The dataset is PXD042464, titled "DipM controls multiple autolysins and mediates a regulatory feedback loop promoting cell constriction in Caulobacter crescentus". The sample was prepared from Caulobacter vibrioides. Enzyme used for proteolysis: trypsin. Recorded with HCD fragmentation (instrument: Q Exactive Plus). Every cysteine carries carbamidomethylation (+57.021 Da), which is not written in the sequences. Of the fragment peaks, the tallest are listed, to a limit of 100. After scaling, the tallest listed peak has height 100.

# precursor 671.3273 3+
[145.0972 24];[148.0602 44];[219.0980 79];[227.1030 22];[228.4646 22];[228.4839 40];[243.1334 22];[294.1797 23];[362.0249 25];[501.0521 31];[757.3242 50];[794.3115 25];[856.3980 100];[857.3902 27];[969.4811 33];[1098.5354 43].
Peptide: GERDPMAVIEPEASPLTAE - 90%
Modified residues: none | Elemental formula: C85H138N22O32S | Precursor mass error: +1.6 ppm | Matched intensity: 64% | From protein: DUF4167 domain-containing protein (CCNA_00920, A0A0H3C6N5) | Protein's organism: Caulobacter vibrioides | Observed mass: 2010.960 Da | Cleavage: one end was not made by the enzyme | Order not fixed by the main ion series: G1-A7, P11-T17
Peak annotations: 148.0602 = y1, 219.0980 = y2, 227.1030 = internal EP, 243.1334 = internal IE, 757.3242 = b7, 856.3980 = b8, 969.4811 = b9, 1098.5354 = b10